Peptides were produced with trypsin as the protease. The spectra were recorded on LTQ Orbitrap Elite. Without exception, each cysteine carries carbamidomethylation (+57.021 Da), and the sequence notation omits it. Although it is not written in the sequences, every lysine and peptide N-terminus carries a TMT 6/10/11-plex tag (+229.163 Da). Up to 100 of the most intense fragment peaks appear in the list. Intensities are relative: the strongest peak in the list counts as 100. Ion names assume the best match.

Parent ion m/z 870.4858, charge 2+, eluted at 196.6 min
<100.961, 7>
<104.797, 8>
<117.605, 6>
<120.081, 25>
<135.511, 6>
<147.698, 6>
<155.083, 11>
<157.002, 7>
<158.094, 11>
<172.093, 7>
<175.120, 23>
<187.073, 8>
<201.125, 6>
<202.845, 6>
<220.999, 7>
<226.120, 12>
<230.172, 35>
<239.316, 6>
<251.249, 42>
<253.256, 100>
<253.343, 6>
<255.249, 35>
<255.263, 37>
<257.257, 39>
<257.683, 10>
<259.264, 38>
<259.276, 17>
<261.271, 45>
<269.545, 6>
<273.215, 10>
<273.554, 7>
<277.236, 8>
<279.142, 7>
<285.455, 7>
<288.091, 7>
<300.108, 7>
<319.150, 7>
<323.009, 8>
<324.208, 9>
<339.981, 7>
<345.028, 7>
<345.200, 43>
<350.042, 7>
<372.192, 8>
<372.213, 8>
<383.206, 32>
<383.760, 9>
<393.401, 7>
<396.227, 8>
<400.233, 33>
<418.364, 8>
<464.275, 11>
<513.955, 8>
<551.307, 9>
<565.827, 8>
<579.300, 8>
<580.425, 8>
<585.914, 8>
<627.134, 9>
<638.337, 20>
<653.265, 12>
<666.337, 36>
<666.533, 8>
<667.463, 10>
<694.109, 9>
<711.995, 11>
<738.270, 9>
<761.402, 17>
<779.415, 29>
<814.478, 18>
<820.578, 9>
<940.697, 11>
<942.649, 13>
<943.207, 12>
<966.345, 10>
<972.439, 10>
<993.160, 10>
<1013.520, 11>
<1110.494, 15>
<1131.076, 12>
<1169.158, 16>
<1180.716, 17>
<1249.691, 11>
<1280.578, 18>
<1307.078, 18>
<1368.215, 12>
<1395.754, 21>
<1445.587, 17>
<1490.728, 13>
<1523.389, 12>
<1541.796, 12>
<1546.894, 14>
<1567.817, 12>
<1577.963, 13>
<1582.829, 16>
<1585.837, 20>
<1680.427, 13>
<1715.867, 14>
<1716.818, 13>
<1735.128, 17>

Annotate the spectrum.
imm(F) (120.08), y1-NH3 (158.09), y1 (175.12), int(PGA) (226.12), tag ion (230.17), b1 (345.20), y4-NH3 (383.21), y4 (400.23), a2 (464.28), a3 (551.31), b3 (579.30), a4 (638.34), b4 (666.34), b5-H2O (761.40), b5 (779.42), y8 (814.48), b7 (1013.52), y13 (1395.75)

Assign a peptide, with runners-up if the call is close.
- DFSSIFSTLLPGAR (prob. 99%)

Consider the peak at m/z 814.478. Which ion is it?
At m/z 814.478 the ion is y8, which denotes the last 8 residues (STLLPGAR), charge 1+.

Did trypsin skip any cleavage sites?
Zero.

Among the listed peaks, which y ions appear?
y1, y4, y8 and y13.

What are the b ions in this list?
b1, b3, b4, b5 and b7.